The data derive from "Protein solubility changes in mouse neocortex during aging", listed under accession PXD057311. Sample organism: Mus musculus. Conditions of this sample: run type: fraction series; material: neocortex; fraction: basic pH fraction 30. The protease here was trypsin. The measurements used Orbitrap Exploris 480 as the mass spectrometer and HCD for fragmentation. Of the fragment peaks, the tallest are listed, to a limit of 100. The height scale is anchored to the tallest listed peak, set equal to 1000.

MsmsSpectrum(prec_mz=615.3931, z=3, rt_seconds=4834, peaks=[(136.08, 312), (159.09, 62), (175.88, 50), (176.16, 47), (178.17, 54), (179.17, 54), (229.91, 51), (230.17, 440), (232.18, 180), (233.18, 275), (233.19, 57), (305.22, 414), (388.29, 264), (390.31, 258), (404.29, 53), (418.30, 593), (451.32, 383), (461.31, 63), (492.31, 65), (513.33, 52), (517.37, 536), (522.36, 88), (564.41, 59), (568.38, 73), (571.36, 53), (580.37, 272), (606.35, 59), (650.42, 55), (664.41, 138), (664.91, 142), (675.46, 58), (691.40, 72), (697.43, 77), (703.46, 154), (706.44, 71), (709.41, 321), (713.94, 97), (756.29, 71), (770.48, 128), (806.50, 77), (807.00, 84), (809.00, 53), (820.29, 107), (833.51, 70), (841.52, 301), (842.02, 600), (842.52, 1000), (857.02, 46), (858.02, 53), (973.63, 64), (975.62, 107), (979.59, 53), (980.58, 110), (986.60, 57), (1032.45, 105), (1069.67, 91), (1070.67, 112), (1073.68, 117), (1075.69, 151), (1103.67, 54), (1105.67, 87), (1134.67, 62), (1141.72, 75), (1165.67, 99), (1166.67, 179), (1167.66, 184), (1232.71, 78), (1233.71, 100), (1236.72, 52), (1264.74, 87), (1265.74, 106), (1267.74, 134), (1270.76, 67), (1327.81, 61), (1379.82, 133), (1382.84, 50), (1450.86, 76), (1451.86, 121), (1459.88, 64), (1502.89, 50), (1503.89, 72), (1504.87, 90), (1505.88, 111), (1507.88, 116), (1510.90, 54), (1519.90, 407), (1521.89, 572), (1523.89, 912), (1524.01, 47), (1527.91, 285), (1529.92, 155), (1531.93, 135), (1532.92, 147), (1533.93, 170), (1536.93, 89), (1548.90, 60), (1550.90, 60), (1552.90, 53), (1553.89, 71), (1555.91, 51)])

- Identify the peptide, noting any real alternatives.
    [TMTpro]-LVWK[TMTpro]EEK[TMTpro] 0.99

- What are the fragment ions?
  451.32 y1 | 580.37 y2 | 709.41 y3 | 1141.72 y4 | 571.36 y4^2 | 1327.81 y5 | 664.41 y5^2 | 713.94 y6^2 | 418.30 b1 | 517.37 b2 | 703.46 b3 | 568.38 b4^2 | 697.43 b6^2 | 691.40 y3-H2O | 390.31 a1 | 675.46 a3 | 159.09 Imm-W | 305.22 cleaved tag | 664.91 y5^2 M+1